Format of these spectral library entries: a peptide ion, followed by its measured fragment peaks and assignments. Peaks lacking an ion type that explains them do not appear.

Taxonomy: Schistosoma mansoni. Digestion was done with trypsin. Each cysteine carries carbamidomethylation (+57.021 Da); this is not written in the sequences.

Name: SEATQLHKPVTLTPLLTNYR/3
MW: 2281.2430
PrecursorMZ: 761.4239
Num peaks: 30
169.13 14 internal-PV-CO
173.09 4 internal-AT
173.13 7 internal-VT-CO
175.12 26 y1
183.11 5 internal-VT-H2O
183.15 13 internal-PL-CO
187.14 7 internal-TL-CO
189.09 11 a2
197.13 11 internal-PV
201.12 10 internal-VT
211.14 10 internal-PL
215.14 5 internal-TL
217.08 20 b2
242.15 4 internal-QL
251.15 8 internal-LH
266.16 7 internal-HK
288.12 5 b3
298.18 4 internal-PVT
480.28 4 y8-H2O++
553.27 15 y4
666.36 25 y5
767.37 7 b7
779.45 14 y6
859.47 5 y7-NH3
876.49 100 y7
895.47 7 b8
977.53 25 y8
1090.62 8 y9
1191.68 5 y10
1387.80 11 y12
Certainty: very strong